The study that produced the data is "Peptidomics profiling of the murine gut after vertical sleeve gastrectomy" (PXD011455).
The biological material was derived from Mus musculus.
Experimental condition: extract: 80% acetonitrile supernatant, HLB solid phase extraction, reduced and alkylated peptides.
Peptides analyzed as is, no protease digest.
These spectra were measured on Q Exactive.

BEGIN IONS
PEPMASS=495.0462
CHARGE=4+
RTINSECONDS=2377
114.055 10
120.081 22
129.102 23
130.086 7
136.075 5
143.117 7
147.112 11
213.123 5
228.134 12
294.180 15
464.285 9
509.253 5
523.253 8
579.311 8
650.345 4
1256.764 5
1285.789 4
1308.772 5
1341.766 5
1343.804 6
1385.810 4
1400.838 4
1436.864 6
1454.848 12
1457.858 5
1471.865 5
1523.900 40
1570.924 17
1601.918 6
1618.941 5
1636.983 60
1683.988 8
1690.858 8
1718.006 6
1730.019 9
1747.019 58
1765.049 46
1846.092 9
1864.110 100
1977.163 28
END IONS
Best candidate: [Acetyl]-AVQISKKRKFVADGIFK (99%)
Elemental formula: C92H153N25O23
Theoretical neutral mass: 1976.1571 Da
Explained intensity: 79%
From protein: Small ribosomal subunit protein uS3 (Rps3, P62908)
Organism: Mus musculus
Stretches of unproven order: K7-V11, G14-I15
Annotation:
ion	m/z
y1	147.112
y2	294.180
y4	464.285
y5	579.311
y6	650.345
y11	1308.772
y12	1436.864
y13	1523.900
y14	1636.983
y15	1765.049
y16	1864.110
b1	114.055
b2	213.123
b15	1683.988
y1-H2O	129.102
y1-NH3	130.086
y15-H2O	1747.019
y16-H2O	1846.092
precursor	1977.163
int(VQ)	228.134
F immonium	120.081